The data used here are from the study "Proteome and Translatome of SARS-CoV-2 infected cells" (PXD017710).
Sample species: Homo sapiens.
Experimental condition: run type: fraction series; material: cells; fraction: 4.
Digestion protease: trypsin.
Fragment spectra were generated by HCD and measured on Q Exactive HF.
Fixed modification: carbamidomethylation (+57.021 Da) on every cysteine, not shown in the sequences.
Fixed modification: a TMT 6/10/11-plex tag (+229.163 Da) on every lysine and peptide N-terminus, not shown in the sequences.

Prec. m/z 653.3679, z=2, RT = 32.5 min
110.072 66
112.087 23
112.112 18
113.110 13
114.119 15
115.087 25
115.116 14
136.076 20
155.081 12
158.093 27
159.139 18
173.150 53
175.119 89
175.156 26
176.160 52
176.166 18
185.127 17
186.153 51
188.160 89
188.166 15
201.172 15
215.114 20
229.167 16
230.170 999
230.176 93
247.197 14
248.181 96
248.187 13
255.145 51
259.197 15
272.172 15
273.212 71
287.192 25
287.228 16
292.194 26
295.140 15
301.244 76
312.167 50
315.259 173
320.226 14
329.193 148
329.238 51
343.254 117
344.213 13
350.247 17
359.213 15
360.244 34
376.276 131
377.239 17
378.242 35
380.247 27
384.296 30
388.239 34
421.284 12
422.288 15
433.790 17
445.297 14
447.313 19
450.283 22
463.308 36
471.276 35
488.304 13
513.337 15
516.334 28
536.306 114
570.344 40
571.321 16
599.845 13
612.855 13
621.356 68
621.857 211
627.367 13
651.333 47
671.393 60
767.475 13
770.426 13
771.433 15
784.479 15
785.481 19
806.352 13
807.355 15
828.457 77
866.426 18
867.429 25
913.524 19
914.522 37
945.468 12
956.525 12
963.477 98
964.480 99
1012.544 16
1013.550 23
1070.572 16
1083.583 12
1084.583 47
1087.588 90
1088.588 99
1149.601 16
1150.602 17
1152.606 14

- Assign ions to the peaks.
  y1 +K: 376.276
y2 +C: 536.306
y3 +D: 651.333
y5 +SQ: 866.426
y6 +P: 963.477
b1 +L: 343.254
b5: 770.426
y6-H2O: 945.468
a1: 315.259
whole tag: 230.170
y6+i: 964.480

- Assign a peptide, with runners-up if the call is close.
  1. LPSQDCK, fairly high

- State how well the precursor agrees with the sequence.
  Calc. m/z 653.3655, error +3.7 ppm.